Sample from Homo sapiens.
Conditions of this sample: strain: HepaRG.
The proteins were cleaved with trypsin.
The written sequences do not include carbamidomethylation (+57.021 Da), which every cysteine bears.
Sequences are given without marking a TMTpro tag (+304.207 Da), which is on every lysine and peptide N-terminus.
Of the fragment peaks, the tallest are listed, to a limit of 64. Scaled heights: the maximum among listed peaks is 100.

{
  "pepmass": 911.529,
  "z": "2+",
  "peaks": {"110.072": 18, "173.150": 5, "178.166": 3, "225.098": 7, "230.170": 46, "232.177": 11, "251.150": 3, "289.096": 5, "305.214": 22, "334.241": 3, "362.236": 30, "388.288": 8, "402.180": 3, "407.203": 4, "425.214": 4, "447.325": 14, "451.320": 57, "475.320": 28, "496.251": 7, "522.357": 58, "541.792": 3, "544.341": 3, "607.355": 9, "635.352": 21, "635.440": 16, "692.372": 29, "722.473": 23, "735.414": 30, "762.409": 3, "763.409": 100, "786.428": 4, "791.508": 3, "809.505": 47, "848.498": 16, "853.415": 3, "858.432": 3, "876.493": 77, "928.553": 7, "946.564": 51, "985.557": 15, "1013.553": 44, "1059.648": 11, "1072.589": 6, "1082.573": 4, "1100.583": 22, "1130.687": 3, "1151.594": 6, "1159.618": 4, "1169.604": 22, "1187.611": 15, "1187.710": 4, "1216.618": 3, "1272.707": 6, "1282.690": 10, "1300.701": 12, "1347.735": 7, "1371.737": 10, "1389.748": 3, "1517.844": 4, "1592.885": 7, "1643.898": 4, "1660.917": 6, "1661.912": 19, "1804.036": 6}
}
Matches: {"GLCGAIHSSIAK": 0.99}
Calculated monoisotopic mass: 1821.0428 Da | Share of listed intensity explained: 85% | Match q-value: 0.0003 | Source protein: ATP synthase F(1) complex subunit gamma, mitochondrial (ATP5F1C, P36542) | Species: Homo sapiens
Peak labels:
m/z 451.320: y1
m/z 522.357: y2
m/z 635.440: y3
m/z 722.473: y4
m/z 809.505: y5
m/z 946.564: y6
m/z 1059.648: y7
m/z 1130.687: y8
m/z 1187.710: y9
m/z 1347.735: y10
m/z 362.236: b1
m/z 475.320: b2
m/z 635.352: b3
m/z 692.372: b4
m/z 763.409: b5
m/z 876.493: b6
m/z 1013.553: b7
m/z 1100.583: b8
m/z 1187.611: b9
m/z 1300.701: b10
m/z 1371.737: b11
m/z 928.553: y6-18
m/z 1082.573: b8-18
m/z 541.792: b8-18^2
m/z 1169.604: b9-18
m/z 1282.690: b10-18
m/z 334.241: a1
m/z 447.325: a2
m/z 607.355: a3
m/z 735.414: a5
m/z 848.498: a6
m/z 985.557: a7
m/z 1072.589: a8
m/z 1159.618: a9
m/z 1272.707: a10
m/z 225.098: HS internal
m/z 251.150: IH internal
m/z 289.096: CGA internal
m/z 402.180: LCGA internal
m/z 425.214: IHSS internal
m/z 110.072: immonium H
m/z 305.214: intact tag